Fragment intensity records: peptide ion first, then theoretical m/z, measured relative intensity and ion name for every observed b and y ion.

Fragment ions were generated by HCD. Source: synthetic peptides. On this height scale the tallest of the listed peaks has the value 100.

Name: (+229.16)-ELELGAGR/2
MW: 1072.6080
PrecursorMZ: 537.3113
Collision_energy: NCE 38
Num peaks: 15
175.119 100 y1
232.140 12 y2
303.178 8 y3
358.208 5 y7^2
359.213 76 b1
360.199 24 y4
472.297 32 b2
473.283 70 y5
601.339 76 b3
602.326 27 y6
714.424 19 b4
715.410 37 y7
771.445 42 b5
842.482 20 b6
899.504 18 b7

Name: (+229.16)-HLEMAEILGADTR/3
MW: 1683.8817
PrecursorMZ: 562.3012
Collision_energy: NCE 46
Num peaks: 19
175.119 19 y1
184.118 3 b1^2
240.660 5 b2^2
276.167 100 y2
305.182 43 b3^2
367.229 64 b1
370.702 17 b4^2
391.194 2 y3
406.220 4 b5^2
462.231 2 y4
480.313 28 b2
519.252 26 y5
609.356 63 b3
632.336 17 y6
740.396 22 b4
745.420 5 y7
811.433 15 b5
874.463 2 y8
940.476 10 b6

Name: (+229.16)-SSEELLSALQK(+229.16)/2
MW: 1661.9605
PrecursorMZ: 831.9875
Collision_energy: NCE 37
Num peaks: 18
317.202 28 b1
376.276 60 y1
404.234 17 b2
504.334 50 y2
533.277 38 b3
617.418 36 y3
662.319 100 b4
688.456 28 y4
775.404 58 b5
775.488 24 y5
975.520 38 b7
1001.656 15 y7
1046.557 25 b8
1130.698 8 y8
1159.641 19 b9
1259.741 5 y9
1287.699 9 b10
1346.773 6 y10